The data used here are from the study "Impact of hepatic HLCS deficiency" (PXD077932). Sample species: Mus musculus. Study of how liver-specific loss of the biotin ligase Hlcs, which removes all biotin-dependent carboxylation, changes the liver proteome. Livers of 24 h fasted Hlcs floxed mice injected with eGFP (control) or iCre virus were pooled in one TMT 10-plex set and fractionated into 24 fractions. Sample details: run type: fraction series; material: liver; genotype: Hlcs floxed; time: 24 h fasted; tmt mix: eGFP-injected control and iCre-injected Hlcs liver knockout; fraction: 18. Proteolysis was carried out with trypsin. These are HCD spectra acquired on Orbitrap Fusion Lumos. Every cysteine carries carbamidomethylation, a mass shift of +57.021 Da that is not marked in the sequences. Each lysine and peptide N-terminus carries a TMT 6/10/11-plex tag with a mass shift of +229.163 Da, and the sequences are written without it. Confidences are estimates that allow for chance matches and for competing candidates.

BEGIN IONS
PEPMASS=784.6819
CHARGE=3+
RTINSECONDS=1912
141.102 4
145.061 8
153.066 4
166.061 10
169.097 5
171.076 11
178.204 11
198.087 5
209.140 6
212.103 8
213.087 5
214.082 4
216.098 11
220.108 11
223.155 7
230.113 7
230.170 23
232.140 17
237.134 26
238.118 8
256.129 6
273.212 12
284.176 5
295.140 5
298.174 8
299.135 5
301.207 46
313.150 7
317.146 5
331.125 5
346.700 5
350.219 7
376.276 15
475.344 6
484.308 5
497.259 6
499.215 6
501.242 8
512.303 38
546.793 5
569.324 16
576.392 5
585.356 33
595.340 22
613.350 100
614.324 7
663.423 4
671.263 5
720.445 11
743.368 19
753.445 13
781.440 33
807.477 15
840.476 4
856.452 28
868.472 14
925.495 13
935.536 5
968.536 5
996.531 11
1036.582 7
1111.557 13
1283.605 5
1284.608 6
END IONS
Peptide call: APNTPASGANGDGSMSQTQSGST
Estimated confidence: favoured
Interpreted peaks: 198.087 [int. ASG-H2O], 216.098 [int. ASG], 230.170 [whole tag], 238.118 [int. PAS-H2O], 256.129 [int. PAS], 273.212 [a1], 295.140 [int. PNT-H2O], 299.135 [int. SQT-H2O], 301.207 [b1], 313.150 [int. PNT], 317.146 [int. SQT], 484.308 [a3], 512.303 [b3], 585.356 [a4], 595.340 [b4-H2O], 613.350 [b4], 753.445 [a6], 781.440 [b6], 840.476 [a7], 868.472 [b7], 925.495 [b8], 968.536 [a9], 996.531 [b9]